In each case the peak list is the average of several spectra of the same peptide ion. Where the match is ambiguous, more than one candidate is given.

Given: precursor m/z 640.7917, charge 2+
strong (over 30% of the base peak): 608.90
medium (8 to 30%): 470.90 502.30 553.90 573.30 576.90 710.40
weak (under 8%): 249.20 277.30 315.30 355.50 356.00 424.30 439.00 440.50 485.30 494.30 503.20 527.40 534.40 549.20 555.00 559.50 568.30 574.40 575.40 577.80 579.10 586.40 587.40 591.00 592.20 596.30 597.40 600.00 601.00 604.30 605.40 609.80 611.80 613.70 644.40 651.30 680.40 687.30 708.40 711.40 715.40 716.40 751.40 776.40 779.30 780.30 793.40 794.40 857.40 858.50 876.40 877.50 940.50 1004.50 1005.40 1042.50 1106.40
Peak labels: {"y4": 502.30, "y5": 573.30, "y6": 710.40, "y7": 857.40, "y8": 1004.50, "y9 2+": 559.50, "b3": 424.30, "b5": 708.40, "b6": 779.30, "b9 2+": 553.90, "a2": 249.20, "a5": 680.40, "y4 iso1": 503.20, "y5 iso1": 574.40, "y6 iso1": 711.40, "b6 iso1": 780.30, "y7 iso1": 858.50, "y8 iso1": 1005.40}
Sequences that fit:
1. YIM[Oxidation]M[Oxidation]HAPTER: confident, 99%
PTMs: oxidation on M3 and oxidation on M4
Protein: ATP phosphoribosyltransferase (hisG, P60757)
Protein positions: 228-237
Protein's organism: Escherichia coli

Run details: Sample species: Escherichia coli. Fragmentation | CID. Low-resolution MS/MS; allow 0.5 m/z on fragment masses.